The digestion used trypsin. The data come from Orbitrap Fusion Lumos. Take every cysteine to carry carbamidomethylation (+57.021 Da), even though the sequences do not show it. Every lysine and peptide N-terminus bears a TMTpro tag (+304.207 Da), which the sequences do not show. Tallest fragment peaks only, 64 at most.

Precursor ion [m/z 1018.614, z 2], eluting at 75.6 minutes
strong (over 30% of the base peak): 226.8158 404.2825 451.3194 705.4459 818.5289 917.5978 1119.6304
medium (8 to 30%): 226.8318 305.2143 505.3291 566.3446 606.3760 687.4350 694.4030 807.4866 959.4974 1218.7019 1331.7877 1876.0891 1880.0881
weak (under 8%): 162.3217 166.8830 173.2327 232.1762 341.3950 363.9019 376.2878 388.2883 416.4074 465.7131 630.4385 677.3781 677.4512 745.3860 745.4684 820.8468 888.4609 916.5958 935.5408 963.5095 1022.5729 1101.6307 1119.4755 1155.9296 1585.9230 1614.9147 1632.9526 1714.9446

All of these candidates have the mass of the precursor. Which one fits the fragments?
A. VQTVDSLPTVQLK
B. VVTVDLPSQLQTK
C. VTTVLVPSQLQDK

The answer is C.

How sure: 99%
Peak annotations:
  451.3194 y(1)
  566.3446 y(2)
  694.4030 y(3)
  807.4866 y(4)
  935.5408 y(5)
  1022.5729 y(6)
  1119.6304 y(7)
  1218.7019 y(8)
  1331.7877 y(9)
  1632.9526 y(12)
  404.2825 b(1)
  505.3291 b(2)
  606.3760 b(3)
  705.4459 b(4)
  818.5289 b(5)
  917.5978 b(6)
  1585.9230 b(12)
  677.3781 y(3)-17
  1101.6307 y(7)-18
  687.4350 b(4)-18
  376.2878 a(1)
  677.4512 a(4)
  305.2143 cleaved tag